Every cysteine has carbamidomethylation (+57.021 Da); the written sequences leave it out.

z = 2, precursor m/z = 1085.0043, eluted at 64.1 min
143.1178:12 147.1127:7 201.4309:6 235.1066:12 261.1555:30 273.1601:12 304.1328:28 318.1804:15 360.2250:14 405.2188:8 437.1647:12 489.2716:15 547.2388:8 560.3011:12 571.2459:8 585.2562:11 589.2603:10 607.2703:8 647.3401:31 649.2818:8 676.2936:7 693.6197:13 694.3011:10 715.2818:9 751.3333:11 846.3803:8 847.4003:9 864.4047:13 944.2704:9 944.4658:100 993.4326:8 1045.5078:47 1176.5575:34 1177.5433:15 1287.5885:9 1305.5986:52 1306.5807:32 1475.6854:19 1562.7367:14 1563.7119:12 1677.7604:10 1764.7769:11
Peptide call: GLFSSDSGIEMTPAESAEVNK (99%)
Monoisotopic mass: 2167.9943 Da
Mass error: -0.1 ppm
Explained intensity: 75%
Bond coverage: 17 of 20
Protein: Reticulon (RTN1, E1BP30)
Observed mass: 2167.994 Da
Residues whose order the peaks leave open: G1-F3, A14-E15
Explained peaks: 143.1178 a2; 147.1127 y1; 235.1066 internal FS; 261.1555 y2; 318.1804 b3; 360.2250 y3; 405.2188 b4; 437.1647 internal FSSD; 489.2716 y4; 560.3011 y5; 589.2603 b6-H2O; 607.2703 b6; 647.3401 y6; 676.2936 b7-H2O; 694.3011 b7; 751.3333 b8; 847.4003 y8; 864.4047 b9; 944.4658 y9; 993.4326 b10; 1045.5078 y10; 1176.5575 y11; 1287.5885 y12-H2O; 1305.5986 y12; 1475.6854 y14; 1562.7367 y15; 1677.7604 y16; 1764.7769 y17

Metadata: Organism: Bos taurus. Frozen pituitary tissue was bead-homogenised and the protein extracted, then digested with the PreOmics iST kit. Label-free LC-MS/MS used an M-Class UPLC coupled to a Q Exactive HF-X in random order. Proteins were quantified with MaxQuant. Sample details: material: anterior pituitary; treatment: high plane of nutrition; time: 21 weeks of age. The peptides result from digestion with trypsin. Fragmentation was done with HCD.